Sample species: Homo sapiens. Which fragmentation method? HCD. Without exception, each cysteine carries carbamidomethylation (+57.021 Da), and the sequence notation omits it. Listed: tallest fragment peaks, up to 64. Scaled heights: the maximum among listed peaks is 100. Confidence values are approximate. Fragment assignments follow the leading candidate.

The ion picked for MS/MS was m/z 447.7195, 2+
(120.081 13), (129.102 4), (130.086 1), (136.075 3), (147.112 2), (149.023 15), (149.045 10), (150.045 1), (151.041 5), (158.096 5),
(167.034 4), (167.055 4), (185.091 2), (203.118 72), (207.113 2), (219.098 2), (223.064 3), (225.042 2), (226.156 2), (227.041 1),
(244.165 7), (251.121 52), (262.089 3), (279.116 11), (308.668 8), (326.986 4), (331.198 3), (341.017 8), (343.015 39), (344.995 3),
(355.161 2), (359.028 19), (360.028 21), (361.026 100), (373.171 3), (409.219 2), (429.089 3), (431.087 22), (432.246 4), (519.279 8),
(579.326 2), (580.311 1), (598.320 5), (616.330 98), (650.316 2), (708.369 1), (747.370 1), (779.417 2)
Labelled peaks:
y1 +K	147.112
y2 +P	244.165
y3 +S	331.198
y4 +T	432.246
y5 +S	519.279
y6 +P	616.330
y6^2+	308.668
y7 +M	747.370
b2 +FM	279.116
y1-H2O	129.102
y1-NH3	130.086
y2-H2O	226.156
y6-H2O	598.320
a2	251.121
PSTS internal	373.171
Imm-F	120.081
Candidates:
- FMPSTSPK | good
Formula: C40H63N9O12S | Calculated mass: 893.4317 Da | Error: -8.1 ppm | Bond coverage: 7 of 7 | Species: Homo sapiens | Neutral mass: 893.424 Da